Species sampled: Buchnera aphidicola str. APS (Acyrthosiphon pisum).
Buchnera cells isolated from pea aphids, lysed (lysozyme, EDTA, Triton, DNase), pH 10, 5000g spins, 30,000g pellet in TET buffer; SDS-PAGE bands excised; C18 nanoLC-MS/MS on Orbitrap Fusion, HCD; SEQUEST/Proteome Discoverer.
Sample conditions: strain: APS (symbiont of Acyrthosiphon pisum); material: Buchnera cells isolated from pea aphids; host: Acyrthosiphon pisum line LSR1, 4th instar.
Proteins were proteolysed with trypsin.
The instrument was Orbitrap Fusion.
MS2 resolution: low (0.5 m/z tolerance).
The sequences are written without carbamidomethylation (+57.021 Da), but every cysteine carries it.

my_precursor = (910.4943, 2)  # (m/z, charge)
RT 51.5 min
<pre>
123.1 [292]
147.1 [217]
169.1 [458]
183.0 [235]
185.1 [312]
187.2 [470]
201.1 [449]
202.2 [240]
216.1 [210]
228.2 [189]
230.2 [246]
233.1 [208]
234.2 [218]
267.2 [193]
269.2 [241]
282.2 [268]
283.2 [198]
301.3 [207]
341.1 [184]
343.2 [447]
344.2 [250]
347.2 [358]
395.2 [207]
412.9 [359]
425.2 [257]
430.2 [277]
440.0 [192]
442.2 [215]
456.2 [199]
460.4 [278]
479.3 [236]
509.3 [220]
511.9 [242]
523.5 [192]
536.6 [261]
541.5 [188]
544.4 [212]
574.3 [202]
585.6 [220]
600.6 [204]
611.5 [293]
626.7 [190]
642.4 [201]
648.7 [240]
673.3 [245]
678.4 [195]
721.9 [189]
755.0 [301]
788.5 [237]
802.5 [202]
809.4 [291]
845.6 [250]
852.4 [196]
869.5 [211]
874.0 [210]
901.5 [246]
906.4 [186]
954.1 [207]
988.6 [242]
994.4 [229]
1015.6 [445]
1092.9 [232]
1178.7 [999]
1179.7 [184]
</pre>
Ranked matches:
- VSLNDIYNVEVNIISK 0.99
PTMs: none
Formula: C81H134N20O27
Monoisotopic mass: 1818.9727 Da
Precursor mass error: +0.7 ppm
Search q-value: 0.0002
Precursor neutral mass: 1818.974 Da
Assignments: 147.1 is y1, 169.1 is b2-18, 187.2 is b2, 216.1 is y2-18, 234.2 is y2, 282.2 is b3-18, 347.2 is y3, 460.4 is y4, 574.3 is y5, 642.4 is b6, 802.5 is y7, 1015.6 is y9, 1178.7 is y10, 1179.7 is y10+i